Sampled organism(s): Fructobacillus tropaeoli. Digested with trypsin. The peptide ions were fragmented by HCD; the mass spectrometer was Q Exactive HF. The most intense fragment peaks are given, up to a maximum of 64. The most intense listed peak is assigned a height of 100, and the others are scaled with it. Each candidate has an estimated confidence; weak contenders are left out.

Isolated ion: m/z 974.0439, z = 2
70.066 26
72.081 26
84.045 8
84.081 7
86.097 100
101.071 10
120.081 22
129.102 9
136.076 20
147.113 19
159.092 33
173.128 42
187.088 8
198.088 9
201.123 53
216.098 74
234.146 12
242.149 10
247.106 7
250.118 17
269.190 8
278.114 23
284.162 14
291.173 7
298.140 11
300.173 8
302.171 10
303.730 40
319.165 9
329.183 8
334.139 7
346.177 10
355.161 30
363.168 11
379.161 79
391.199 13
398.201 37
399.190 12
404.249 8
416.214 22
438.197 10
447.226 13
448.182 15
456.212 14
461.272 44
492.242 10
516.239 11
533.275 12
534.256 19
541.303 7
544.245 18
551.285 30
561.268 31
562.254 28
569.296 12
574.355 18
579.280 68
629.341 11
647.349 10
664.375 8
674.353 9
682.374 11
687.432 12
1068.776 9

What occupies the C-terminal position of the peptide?
K, lysine.

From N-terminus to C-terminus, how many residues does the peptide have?
18 amino acid residues.

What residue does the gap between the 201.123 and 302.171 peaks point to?
That is a gap of 101.048, so it matches threonine (T) (residue mass 101.048).

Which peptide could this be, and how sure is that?
1. SITNYIPEQTILIGGLSK | 99%

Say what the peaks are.
imm(P) at 70.066; imm(E-H2O) at 84.045; imm(K-NH3) at 84.081; imm(L/I) at 86.097; imm(Q) at 101.071; y1-H2O at 129.102; imm(Y) at 136.076; y1 at 147.113; a2 at 173.128; TN-H2O internal at 198.088; b2 at 201.123; TN internal at 216.098; y2 at 234.146; NY-CO internal at 250.118; NY internal at 278.114; b3-H2O at 284.162; b3 at 302.171; ITN internal at 329.183; PEQ internal at 355.161; TNY internal at 379.161; NYI internal at 391.199; b4-H2O at 398.201; b4-NH3 at 399.190; y4 at 404.249; b4 at 416.214; PEQT internal at 456.212; y5 at 461.272; ITNY internal at 492.242; a5 at 551.285; b5-H2O at 561.268; b5-NH3 at 562.254; PEQTI internal at 569.296; y6 at 574.355; b5 at 579.280; b6-H2O at 674.353; PEQTIL internal at 682.374

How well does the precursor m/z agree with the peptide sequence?
Error in ppm: +0.4 (calculated m/z 974.0435).

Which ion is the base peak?
Identity of m/z 86.097: imm(L/I) - the immonium ion of leucine or isoleucine.

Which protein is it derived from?
Aminotransferase (R53137_KAKDMLNK_00161, A0ABN9YJD2), residues 223 to 240; it is shared, with other genes numbering 1.

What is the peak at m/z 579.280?
The peak at m/z 579.280 comes from b5, that is, the first 5 residues (SITNY), charge 1+.